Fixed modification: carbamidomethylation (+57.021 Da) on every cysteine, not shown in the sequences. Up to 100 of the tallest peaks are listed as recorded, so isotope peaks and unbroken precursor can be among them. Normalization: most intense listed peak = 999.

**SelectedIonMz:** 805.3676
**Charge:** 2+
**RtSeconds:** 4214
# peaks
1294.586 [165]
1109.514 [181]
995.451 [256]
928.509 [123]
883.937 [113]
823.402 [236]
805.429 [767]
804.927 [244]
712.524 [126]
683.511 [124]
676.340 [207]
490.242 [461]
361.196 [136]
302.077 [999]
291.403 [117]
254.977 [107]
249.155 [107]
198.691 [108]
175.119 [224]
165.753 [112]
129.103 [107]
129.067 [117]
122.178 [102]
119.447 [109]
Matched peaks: 175.119: y_1, 361.196: y_2, 490.242: y_3, 676.340: y_5, 823.402: y_6, 995.451: y_8, 1109.514: y_9, 1294.586: y_11
Ranking:
#1 VSEGQNGDFSVEWR [99%]
Calculated monoisotopic mass: 1608.7168 Da; Matched intensity: 35%; Backbone bonds with an ion: 8 of 13; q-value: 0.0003; Observed mass: 1608.721 Da

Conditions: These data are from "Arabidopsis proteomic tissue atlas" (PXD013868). Sample species: Arabidopsis thaliana. Recorded for this sample: strain: Columbia-0; genotype: wild type. The digestion used trypsin. Recorded with HCD fragmentation (instrument: Q Exactive HF).